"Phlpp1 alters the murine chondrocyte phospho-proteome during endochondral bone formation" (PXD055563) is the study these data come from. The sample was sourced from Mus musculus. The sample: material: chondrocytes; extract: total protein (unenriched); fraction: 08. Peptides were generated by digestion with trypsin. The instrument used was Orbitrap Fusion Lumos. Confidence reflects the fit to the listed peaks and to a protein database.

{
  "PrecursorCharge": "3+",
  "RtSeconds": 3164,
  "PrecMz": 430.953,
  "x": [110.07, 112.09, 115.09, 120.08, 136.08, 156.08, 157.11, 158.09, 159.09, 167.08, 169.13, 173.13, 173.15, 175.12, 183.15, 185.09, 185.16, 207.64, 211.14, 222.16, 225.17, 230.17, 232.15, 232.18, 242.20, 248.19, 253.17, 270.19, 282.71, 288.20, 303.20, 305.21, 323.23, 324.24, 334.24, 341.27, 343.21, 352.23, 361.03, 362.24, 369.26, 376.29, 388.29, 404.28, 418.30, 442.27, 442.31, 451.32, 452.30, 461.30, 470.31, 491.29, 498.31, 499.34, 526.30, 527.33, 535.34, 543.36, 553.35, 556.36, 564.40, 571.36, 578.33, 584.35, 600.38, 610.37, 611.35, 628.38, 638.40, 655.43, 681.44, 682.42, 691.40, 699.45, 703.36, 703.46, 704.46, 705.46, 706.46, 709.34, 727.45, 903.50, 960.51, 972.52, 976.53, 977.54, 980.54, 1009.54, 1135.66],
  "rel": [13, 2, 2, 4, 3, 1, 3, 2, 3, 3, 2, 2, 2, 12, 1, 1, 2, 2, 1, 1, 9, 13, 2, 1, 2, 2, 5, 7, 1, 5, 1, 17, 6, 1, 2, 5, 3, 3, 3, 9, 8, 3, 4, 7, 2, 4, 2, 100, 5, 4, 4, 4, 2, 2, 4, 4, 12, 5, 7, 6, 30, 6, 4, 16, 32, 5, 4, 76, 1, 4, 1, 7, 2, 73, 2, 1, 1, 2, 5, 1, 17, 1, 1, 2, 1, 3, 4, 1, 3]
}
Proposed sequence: RLVTTGVLK[+304.2071]
P(correct): 99%
Modifications: a TMTpro tag on K9
Formula: C52[13C]7H108N14[15N]2O15
Precursor neutral mass: 1289.837 Da
Residues whose order the peaks leave open: R1-L2
Peak identities: R-NH3 immonium = 112.09, a2 = 242.20, b2-NH3 = 253.17, b2 = 270.19, y2²⁺ = 282.71, tag ion = 305.21, a3 = 341.27, b3-NH3 = 352.23, b3 = 369.26, a4 = 442.31, y1 = 451.32, b4-H2O = 452.30, b4 = 470.31, a5 = 543.36, b5-H2O = 553.35, y2 = 564.40, b5 = 571.36, a6 = 600.38, b6-H2O = 610.37, b6-NH3 = 611.35, b6 = 628.38, a7 = 699.45, b7 = 727.45